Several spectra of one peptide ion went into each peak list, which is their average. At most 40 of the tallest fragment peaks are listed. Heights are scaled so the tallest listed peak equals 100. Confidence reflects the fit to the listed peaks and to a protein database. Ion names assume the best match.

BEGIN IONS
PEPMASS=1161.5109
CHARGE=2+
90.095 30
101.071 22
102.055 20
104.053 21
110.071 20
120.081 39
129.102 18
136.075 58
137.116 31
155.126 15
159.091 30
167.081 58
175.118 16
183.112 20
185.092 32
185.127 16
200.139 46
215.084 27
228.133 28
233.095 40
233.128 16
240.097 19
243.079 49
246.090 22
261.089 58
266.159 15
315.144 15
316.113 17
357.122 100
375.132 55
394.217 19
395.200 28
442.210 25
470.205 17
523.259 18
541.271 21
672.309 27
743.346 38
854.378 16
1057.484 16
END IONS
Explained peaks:
mz,ion
155.126,y1+
541.271,y4+
672.309,y5+
743.346,y6+
1057.484,y8+
261.089,b2+
375.132,b3+
137.116,y1-H2O+
266.159,y2-H2O+
394.217,y3-H2O+
395.200,y3-NH3+
523.259,y4-H2O+
854.378,y7-NH3+
243.079,b2-H2O+
357.122,b3-H2O+
470.205,b4-H2O+
102.055,a1+
233.095,a2+
185.127,int(IA)
200.139,int(NI-CO)
228.133,int(NI)
246.090,int(MN)
315.144,int(WQ)
316.113,int(DAE)
101.071,immonium Q
104.053,immonium M
136.075,immonium Y
159.091,immonium W
Best hit: EMNIADYDAELWQAMEQEK(+8)
Certainty: highly likely
Next best: nothing close
Mods: a heavy SILAC label on K19
Formula: C93[13C]6H148N22[15N]2O36S2
Explained intensity: 73%
Backbone bonds with an ion: 7 of 18
Protein: Serine hydroxymethyltransferase (glyA, P0A825)
Stretches of unproven order: E1-M2, I4-L11, W12-Q13, E16-E18

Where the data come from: The sample originates from Escherichia coli. The fragmentation method was HCD.